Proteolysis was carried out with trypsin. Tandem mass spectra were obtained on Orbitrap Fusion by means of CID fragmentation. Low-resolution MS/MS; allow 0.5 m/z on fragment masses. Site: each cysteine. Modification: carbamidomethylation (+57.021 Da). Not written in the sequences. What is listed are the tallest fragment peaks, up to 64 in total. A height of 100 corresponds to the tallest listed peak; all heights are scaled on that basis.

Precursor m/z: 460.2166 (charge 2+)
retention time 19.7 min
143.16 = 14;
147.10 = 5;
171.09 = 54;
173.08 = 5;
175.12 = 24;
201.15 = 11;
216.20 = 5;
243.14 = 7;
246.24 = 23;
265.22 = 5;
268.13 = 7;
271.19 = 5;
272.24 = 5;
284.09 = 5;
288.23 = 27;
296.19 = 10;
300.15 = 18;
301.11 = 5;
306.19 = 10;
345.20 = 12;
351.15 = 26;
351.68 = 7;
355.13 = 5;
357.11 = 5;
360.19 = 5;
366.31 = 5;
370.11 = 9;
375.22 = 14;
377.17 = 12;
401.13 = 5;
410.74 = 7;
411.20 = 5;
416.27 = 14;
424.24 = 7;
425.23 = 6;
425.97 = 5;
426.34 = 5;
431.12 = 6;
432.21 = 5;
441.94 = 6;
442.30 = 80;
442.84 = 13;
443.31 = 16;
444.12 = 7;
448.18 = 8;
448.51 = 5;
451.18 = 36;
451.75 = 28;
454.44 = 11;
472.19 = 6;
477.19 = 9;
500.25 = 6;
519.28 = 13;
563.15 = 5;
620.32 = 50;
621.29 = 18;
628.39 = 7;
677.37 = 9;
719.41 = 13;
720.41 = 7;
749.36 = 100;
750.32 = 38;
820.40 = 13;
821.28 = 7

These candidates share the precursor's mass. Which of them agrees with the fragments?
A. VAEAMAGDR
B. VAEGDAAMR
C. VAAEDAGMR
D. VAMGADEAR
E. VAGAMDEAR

It's B: VAEGDAAMR. Match counts for b and y ions: 8 for A, 14 for B, 7 for C, 7 for D and 8 for E.

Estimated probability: 0.99
Ions assigned: 143.16 -> a2; 171.09 -> b2; 175.12 -> y1; 272.24 -> a3; 288.23 -> y2-H2O; 300.15 -> b3; 306.19 -> y2; 357.11 -> b4; 360.19 -> y3-NH3; 375.22 -> y7 2+; 377.17 -> y3; 410.74 -> y8 2+; 431.12 -> y4-NH3; 448.18 -> y4; 451.18 -> p-H2O 2+; 472.19 -> b5; 620.32 -> y6; 621.29 -> y6 iso1; 749.36 -> y7; 750.32 -> y7 iso1; 820.40 -> y8; 821.28 -> y8 iso1